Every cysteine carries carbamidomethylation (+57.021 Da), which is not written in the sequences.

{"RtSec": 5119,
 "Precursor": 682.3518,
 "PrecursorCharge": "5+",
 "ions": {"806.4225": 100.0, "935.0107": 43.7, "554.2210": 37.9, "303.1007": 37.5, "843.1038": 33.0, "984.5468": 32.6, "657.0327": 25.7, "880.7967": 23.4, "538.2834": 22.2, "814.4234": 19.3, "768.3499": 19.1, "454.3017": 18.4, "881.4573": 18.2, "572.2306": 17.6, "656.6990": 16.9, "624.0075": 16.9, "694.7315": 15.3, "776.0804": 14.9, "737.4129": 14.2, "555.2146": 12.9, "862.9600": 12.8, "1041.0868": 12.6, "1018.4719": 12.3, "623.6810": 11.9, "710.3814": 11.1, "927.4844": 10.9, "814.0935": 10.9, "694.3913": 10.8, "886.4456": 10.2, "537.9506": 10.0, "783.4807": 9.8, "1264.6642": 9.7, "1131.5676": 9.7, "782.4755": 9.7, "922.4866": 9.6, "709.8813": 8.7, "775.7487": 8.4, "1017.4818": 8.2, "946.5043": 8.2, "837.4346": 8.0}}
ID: EAGENAPVLSDDELVSMSVRELNQHLRGLTK
Confidence: fairly high, 90%
Mods: none | Chemical formula: C143H239N43O51S | Mass error: +2.2 ppm | Intensity explained: 50% | Cleavages seen: 9 of 30 | Protein match: Transcription factor MafK (MAFK, O60675) | Protein positions: 16-46 | Order not fixed by the main ion series: E1-A6, P7-V8, S16-K31
Interpreted peaks: 935.0107 (y(16)(2+)) | 623.6810 (y(16)(3+)) | 984.5468 (y(17)(2+) +V) | 656.6990 (y(17)(3+)) | 1041.0868 (y(18)(2+) +L) | 694.3913 (y(18)(3+)) | 737.4129 (y(19)(3+) +E) | 775.7487 (y(20)(3+) +D) | 814.0935 (y(21)(3+) +D) | 843.1038 (y(22)(3+) +S) | 880.7967 (y(23)(3+) +L) | 572.2306 (b(6)) | 768.3499 (b(8) +PV) | 554.2210 (b(6)-H2O) | 657.0327 (y(17)(3+) M+1) | 694.7315 (y(18)(3+) M+1) | 776.0804 (y(20)(3+) M+1) | 814.4234 (y(21)(3+) M+1)

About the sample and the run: The sample was prepared from Homo sapiens. Sample conditions: strain: U2OS; treatment: hydroxyurea; time: 2 h; extract: His10-SUMO-2 conjugate purification (denaturing). The digest was prepared with trypsin. Ions fragmented via HCD.